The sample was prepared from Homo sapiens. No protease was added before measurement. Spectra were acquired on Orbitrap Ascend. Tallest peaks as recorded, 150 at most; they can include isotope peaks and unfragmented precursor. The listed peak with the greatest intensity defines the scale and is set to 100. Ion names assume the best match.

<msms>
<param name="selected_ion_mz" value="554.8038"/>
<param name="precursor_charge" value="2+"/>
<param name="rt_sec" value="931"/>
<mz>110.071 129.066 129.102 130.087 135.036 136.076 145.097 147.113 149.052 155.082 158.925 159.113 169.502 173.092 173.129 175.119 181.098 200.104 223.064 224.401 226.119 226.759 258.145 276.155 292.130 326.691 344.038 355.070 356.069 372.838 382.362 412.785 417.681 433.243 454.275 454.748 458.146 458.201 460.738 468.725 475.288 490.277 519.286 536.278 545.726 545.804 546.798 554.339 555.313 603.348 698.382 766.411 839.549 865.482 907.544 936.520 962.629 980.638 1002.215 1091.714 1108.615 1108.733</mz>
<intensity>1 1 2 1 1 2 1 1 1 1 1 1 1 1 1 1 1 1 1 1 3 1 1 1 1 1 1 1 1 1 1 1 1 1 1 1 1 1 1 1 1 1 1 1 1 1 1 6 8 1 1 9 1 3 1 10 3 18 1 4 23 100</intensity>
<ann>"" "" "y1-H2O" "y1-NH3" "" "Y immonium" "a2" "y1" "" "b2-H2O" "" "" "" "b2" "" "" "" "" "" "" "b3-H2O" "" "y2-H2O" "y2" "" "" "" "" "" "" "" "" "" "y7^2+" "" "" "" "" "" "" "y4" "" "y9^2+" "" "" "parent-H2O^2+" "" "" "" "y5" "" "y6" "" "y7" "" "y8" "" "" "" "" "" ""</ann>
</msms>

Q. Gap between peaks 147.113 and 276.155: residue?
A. With a residue mass of 129.043, glutamate (E) matches the gap of 129.042.

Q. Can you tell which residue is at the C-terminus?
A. Lysine, written K.

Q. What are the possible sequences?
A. ATAVYQAKEK - 99%

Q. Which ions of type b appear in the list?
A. b2.